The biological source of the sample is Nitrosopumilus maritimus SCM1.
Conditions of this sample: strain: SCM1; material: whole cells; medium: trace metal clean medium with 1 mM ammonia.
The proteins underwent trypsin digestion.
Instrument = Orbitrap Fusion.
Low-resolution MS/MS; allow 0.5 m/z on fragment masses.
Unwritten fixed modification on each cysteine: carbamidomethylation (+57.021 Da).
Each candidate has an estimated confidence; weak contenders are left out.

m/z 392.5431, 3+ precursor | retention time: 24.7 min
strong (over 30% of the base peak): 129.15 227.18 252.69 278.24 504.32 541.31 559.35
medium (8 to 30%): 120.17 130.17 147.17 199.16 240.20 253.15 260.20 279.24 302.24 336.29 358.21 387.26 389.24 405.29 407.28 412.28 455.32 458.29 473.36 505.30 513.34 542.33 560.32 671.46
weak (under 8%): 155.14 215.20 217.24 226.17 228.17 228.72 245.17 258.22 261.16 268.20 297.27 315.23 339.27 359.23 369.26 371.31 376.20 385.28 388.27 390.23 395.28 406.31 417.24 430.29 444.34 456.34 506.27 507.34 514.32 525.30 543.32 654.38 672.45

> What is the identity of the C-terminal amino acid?
Lysine, K.

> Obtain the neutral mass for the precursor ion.
Computed: 1174.607 Da. Method: (m/z − 1.00728) × 3.

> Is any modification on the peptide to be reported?
No, none.

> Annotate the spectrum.
y4 504.32
y2 278.24
b5-H2O 541.31
y4^2 252.69
y1-H2O 129.15
b5 559.35
y1 147.17
y3-H2O 389.24
y4 M+1 505.30
Imm-F 120.17
b5-H2O M+1 542.33
b3 405.29
y3 407.28
b2-H2O 240.20
y2-H2O 260.20
b5 M+1 560.32
b2 258.22
b7^2 385.28
b6-H2O 654.38
b3 M+1 406.31

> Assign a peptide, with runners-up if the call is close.
EKFPGLPEMK
Confidence: secure, 99%